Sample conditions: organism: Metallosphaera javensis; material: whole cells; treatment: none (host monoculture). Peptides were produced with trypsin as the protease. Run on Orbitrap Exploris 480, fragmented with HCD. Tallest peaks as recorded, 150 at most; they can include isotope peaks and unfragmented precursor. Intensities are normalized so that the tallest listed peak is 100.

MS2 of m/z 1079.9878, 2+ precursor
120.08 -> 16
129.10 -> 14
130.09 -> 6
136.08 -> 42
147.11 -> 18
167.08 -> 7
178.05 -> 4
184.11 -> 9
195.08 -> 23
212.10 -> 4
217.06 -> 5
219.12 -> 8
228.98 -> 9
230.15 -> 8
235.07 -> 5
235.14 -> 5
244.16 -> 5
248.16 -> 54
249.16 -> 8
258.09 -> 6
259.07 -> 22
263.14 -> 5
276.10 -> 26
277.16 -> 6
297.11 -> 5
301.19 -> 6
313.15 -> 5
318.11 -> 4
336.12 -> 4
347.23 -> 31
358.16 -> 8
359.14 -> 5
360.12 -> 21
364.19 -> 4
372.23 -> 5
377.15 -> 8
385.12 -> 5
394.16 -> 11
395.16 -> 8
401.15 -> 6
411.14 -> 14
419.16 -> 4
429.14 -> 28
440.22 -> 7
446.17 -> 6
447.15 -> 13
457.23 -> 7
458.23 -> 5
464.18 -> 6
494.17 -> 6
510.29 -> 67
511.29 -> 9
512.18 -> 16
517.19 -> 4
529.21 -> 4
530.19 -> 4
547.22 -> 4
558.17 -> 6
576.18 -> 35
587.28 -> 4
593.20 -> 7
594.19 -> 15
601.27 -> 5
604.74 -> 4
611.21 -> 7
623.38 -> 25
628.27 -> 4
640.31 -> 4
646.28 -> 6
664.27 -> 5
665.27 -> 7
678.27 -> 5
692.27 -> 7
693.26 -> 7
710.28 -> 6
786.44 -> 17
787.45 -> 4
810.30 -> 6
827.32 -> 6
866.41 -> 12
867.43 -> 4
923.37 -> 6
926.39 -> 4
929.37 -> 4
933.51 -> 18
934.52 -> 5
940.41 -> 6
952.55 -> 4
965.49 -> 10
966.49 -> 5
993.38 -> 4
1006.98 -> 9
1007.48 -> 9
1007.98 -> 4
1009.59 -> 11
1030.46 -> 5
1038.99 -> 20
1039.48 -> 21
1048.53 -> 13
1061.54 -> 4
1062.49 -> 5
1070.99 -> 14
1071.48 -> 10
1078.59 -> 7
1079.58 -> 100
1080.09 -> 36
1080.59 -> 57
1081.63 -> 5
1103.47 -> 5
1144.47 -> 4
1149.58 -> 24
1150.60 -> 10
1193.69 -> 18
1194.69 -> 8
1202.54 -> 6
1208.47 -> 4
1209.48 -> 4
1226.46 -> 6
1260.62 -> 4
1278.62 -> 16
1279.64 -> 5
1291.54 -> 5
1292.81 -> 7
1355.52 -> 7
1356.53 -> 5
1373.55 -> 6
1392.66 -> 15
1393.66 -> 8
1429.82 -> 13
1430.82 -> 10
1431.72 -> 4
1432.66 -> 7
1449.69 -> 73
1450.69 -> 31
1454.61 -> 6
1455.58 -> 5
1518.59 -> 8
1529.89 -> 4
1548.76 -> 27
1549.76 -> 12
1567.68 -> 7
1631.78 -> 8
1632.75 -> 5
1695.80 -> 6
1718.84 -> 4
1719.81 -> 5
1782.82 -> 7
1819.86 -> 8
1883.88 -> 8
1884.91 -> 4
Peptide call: QM[+15.9949]TSM[+15.9949]VGNETDFYLYVTK
Confidence: near certain
Elemental formula: C94H143N21O33S2
Precursor error: +0.6 ppm
Matched intensity: 52%
Annotated peaks:
147.11  y1
248.16  y2
347.23  y3
510.29  y4
623.38  y5
786.44  y6
933.51  y7
1048.53  y8
1149.58  y9
1278.62  y10
1392.66  y11
1449.69  y12
1548.76  y13
1695.80  y14
1782.82  y15
1883.88  y16
276.10  b2
377.15  b3
464.18  b4
611.21  b5
710.28  b6
1226.46  b11
1373.55  b12
129.10  y1-H2O
130.09  y1-NH3
230.15  y2-H2O
1260.62  y10-H2O
1432.66  y12-NH3
1718.84  y15-CH4SO
212.10  b2-CH4SO
258.09  b2-H2O
259.07  b2-NH3
313.15  b3-CH4SO
359.14  b3-H2O
360.12  b3-NH3
446.17  b4-H2O
447.15  b4-NH3
593.20  b5-H2O
594.19  b5-NH3
692.27  b6-H2O
693.26  b6-NH3
993.38  b9-NH3
1208.47  b11-H2O
1355.52  b12-H2O
1518.59  b13-H2O
1070.99  prec-H2O++
217.06  internal SM[+15.9949]-H2O
235.07  internal SM[+15.9949]
235.14  internal YV-CO
249.16  internal YL-CO
263.14  internal YV
277.16  internal YL
318.11  internal M[+15.9949]TS-H2O
336.12  internal M[+15.9949]TS
364.19  internal YVT
440.22  internal YLY
587.28  internal FYLY
120.08  F immonium
136.08  Y immonium
511.29  y4 iso1
787.45  y6 iso1
934.52  y7 iso1
1209.48  b11-H2O iso1
1356.53  b12-H2O iso1
1393.66  y11 iso1
1450.69  y12 iso1
1549.76  y13 iso1
Likely co-fragmented peptide: LAMEGQVHVIAGPLLEQAGPK (2+), giving y2 244.16, y3 301.19, b8 866.41, b9 965.49, y12 1193.69, y14 1429.82